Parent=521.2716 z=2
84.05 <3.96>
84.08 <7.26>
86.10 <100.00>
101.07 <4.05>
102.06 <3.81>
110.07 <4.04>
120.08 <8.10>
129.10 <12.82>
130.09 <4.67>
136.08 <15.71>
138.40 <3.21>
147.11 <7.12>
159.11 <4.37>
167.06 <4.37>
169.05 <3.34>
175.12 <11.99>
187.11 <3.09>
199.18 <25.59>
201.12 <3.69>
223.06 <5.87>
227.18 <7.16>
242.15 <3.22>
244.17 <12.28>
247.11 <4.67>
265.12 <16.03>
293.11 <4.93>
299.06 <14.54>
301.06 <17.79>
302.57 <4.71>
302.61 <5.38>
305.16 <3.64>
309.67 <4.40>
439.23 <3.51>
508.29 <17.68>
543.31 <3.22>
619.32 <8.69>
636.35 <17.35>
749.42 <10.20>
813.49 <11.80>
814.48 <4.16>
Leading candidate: EYIQSVFR, secure, 98%
Mods: none
Theoretical neutral mass: 1040.5291 Da
Explained intensity: 58%
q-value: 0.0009
Protein: Fumarylacetoacetase (ASPBRDRAFT_25267, A0A1L9V109)
Position in protein: 87-94
Peaks accounted for: immonium E-H2O 84.05 | immonium L/I 86.10 | immonium Q 101.07 | a1 102.06 | immonium F 120.08 | immonium Y 136.08 | int. SV-CO 159.11 | y1 175.12 | int. SV 187.11 | int. IQ 242.15 | a2 265.12 | b2 293.11 | y2-NH3 305.16 | y5-H2O²⁺ 309.67 | y4 508.29 | y5-NH3 619.32 | y5 636.35 | y6 749.42

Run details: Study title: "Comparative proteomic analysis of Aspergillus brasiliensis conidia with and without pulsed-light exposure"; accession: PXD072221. The material is from Aspergillus brasiliensis CBS 101740. Experimental condition: strain: CBS 101740; material: conidia; treatment: untreated control; dose: 0 J/cm2. Proteolytic enzyme: trypsin. The instrument used was Q Exactive HF.